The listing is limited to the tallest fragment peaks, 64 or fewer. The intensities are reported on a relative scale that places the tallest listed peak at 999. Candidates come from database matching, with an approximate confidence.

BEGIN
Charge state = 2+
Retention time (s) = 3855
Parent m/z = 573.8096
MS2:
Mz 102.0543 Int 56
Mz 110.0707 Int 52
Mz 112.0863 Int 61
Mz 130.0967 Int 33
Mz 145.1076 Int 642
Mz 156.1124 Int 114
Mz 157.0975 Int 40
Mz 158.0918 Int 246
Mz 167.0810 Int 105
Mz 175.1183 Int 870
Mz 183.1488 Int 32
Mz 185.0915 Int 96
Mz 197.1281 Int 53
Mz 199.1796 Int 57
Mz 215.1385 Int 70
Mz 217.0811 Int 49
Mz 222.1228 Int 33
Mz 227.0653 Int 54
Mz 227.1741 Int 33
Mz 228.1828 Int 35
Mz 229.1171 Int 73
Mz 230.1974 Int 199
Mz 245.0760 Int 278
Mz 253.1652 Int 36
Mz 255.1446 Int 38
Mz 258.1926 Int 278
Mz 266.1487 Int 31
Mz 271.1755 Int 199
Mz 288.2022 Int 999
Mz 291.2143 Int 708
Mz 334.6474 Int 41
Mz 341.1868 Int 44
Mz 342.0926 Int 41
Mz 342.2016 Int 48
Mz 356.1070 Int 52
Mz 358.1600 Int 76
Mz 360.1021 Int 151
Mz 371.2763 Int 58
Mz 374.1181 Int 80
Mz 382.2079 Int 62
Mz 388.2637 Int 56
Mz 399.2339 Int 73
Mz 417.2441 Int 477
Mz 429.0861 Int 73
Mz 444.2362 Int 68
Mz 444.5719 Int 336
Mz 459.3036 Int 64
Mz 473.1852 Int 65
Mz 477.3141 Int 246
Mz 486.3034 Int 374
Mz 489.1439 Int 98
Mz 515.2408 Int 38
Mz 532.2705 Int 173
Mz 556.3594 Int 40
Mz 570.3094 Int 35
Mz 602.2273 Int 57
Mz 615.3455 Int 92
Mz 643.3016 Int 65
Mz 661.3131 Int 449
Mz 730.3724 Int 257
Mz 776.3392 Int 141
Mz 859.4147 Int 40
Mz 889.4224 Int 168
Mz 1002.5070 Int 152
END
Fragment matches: y1 at 175.12, y2 at 288.20, y3 at 417.24, y4 at 532.27, y5 at 661.31, y6 at 776.34, y7 at 889.42, b1 at 258.19, b2 at 371.28, b3 at 486.30, b4 at 615.35, b5 at 730.37, b6 at 859.41, y1-NH3 at 158.09, y2-NH3 at 271.18, y3-H2O at 399.23, y4-NH3 at 515.24, y5-H2O at 643.30, a1 at 230.20, internal DE-CO at 217.08, internal DE-H2O at 227.07, internal LD at 229.12, internal DE at 245.08, internal DED-H2O at 342.09, internal EDE-H2O at 356.11, internal LDE at 358.16, internal DED at 360.10, internal EDE at 374.12, internal LDED at 473.19, internal DEDE at 489.14, E immonium at 102.05, R-NH3 immonium at 112.09, tag ion at 145.11
Putative peptide: [iTRAQ4plex]-LLDEDEIR
Match confidence: 99%
Also possible: nothing close
Monoisotopic mass: 1145.6050 Da
Matched intensity: 71%
From protein: 17S U2 SnRNP complex component HTATSF1 (HTATSF1, O43719)
Taxon: Homo sapiens

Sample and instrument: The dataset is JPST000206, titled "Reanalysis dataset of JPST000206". Taxonomy: Homo sapiens. Recorded for this sample: strain: HCT116; material: cells; extract: IMAC phosphopeptide enrichment; itraq mix: metastatic clone (116, 117) and non-metastatic parent clone (114, 115). The protein sample was treated with trypsin for digestion. The instrument used was LTQ Orbitrap Velos.